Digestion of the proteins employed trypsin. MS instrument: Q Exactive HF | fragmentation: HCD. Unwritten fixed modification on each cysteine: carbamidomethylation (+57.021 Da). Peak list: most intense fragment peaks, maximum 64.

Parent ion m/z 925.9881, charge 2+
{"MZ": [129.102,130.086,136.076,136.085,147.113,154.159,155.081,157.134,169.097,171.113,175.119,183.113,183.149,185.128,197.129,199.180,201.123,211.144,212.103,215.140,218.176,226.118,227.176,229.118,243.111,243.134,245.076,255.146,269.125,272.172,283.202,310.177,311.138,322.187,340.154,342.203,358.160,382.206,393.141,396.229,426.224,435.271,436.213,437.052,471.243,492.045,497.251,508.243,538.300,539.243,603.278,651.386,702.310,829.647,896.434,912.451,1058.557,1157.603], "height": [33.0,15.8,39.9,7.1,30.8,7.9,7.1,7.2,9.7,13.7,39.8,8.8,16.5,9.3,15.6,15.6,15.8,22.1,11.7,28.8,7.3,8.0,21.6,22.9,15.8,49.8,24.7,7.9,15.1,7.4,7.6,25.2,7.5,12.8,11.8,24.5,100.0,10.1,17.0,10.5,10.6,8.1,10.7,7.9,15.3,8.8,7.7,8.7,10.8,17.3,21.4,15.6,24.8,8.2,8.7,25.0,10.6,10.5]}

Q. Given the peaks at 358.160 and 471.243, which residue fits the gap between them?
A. Spacing 113.083 -> leucine or isoleucine (L/I), residue mass 113.084.

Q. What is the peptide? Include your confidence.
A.
1) LEDLLLAGNPLYNDYK | 0.99

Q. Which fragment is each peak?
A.
129.102 → y(1)-H2O+
130.086 → y(1)-NH3+
136.076 → Imm-Y
147.113 → y(1)+
215.140 → a(2)+
243.111 → int AGN
243.134 → b(2)+
269.125 → int GNP
310.177 → y(2)+
340.154 → b(3)-H2O+
342.203 → int DLL
358.160 → b(3)+
382.206 → int GNPL
393.141 → int YND
471.243 → b(4)+
539.243 → y(4)+
603.278 → int PLYND
702.310 → y(5)+
912.451 → y(7)+

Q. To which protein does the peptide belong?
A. Dynein axonemal light chain 1 (LC1, Q9XHH2), residues 142 to 157.